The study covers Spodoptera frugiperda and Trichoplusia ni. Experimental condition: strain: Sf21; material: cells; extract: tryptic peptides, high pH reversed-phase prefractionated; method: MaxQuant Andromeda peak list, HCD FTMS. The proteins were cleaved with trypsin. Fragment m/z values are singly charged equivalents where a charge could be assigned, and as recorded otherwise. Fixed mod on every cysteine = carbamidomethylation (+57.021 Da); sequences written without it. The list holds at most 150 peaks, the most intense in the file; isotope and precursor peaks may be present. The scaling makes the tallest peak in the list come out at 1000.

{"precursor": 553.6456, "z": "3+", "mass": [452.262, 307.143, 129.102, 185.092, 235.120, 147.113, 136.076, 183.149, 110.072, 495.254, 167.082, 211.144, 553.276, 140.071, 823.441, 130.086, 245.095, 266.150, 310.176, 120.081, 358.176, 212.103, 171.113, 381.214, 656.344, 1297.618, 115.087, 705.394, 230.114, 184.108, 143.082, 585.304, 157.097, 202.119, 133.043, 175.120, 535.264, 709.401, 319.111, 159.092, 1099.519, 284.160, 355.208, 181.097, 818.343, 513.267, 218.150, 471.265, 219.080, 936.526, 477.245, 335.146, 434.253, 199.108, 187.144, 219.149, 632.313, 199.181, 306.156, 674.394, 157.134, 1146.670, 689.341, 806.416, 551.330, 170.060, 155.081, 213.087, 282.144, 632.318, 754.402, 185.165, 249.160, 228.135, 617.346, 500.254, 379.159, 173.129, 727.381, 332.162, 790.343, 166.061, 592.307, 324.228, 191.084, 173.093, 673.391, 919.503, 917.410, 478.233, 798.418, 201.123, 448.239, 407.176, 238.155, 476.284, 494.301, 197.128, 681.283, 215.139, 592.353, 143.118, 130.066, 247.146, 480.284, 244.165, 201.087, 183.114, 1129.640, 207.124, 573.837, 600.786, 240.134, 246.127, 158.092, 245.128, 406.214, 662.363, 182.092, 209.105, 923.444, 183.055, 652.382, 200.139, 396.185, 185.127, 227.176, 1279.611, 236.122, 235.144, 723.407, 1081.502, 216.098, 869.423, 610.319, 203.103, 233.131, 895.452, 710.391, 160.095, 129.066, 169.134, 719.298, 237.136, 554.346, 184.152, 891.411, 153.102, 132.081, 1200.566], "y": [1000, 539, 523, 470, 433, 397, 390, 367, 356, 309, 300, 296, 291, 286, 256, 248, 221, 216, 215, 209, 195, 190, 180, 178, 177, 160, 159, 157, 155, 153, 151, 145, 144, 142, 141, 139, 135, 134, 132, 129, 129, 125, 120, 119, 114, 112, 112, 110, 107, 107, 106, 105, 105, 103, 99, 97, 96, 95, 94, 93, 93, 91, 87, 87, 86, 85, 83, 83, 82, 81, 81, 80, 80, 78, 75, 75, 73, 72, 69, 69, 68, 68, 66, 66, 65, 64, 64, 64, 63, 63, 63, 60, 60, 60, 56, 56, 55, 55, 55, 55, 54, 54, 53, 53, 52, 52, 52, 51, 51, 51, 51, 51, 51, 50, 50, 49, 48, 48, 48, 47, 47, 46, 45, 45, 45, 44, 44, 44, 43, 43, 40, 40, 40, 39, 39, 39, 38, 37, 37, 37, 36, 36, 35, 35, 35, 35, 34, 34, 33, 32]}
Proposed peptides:
  QTPSVPLLNGTVPHAK, very strong, 99%
Molecular formula: C74H123N21O22; Mass error: -0.1 ppm; Bonds covered: 12 of 15; Source protein: N-terminal methionine N(alpha)-acetyltransferase NatE (LOC118267998, A0A2H1WZ80); Residues: 156-171; Organism: Spodoptera frugiperda; Observed mass: 1657.915 Da; Order taken from the database: Q1-T2, P3-V5
Matched peaks: y1 at 147.113, y2 at 218.150, y3 at 355.208, y4 at 452.262, y5 at 551.330, y6 at 652.382, y7 at 709.401, y8 at 823.441, y9 at 936.526, y11 at 1146.670, y11²⁺ at 573.837, b2 at 230.114, b5 at 513.267, b6 at 610.319, b7 at 723.407, y1-H2O at 129.102, y1-NH3 at 130.086, y2-H2O at 200.139, y2-NH3 at 201.123, y4-H2O at 434.253, y8-NH3 at 806.416, y9-NH3 at 919.503, y11-NH3 at 1129.640, b2-H2O at 212.103, b2-NH3 at 213.087, b4-H2O at 396.185, b5-H2O at 495.254, b6-H2O at 592.307, b7-H2O at 705.394, a2 at 202.119, internal PSV-H2O at 266.150, internal PSV at 284.160, internal PHA at 306.156, internal PLL at 324.228, internal PSVP at 381.214, internal PSVPL at 494.301, Imm-H at 110.072